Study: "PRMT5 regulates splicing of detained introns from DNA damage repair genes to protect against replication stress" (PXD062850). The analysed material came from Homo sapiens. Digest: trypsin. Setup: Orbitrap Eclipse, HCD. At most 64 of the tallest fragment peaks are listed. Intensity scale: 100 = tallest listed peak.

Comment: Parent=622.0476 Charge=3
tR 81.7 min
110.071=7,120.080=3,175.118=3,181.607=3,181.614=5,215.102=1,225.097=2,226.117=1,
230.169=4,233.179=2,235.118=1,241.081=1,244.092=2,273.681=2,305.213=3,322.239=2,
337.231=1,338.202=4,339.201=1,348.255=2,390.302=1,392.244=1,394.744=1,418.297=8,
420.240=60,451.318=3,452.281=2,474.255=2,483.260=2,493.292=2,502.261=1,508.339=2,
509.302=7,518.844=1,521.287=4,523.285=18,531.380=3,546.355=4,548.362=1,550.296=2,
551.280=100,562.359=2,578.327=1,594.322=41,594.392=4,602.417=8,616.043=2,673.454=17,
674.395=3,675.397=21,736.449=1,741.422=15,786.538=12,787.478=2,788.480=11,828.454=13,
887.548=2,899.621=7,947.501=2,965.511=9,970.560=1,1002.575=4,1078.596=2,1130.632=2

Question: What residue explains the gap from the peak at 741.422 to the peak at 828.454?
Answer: The residue mass of serine (S) is 87.032, which matches the gap of 87.032.

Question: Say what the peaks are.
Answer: 175.118 -> y1 +R; 741.422 -> y6; 828.454 -> y7 +S; 965.511 -> y8 +H; 483.260 -> y8++; 1078.596 -> y9 +L; 418.297 -> b1 +(+304.21)-L; 531.380 -> b2 +L; 602.417 -> b3 +A; 673.454 -> b4 +A; 786.538 -> b5 +L; 899.621 -> b6 +L; 518.844 -> b7++ +H; 562.359 -> b8++ +S; 947.501 -> y8-H2O; 474.255 -> y8-H2O++; 390.302 -> a1; 616.043 -> p-H2O+++; 339.201 -> int PQL; 110.071 -> immonium H; 305.213 -> intact tag

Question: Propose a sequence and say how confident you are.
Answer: {"(+304.21)-LLAALLHSPQLVER": "near certain"}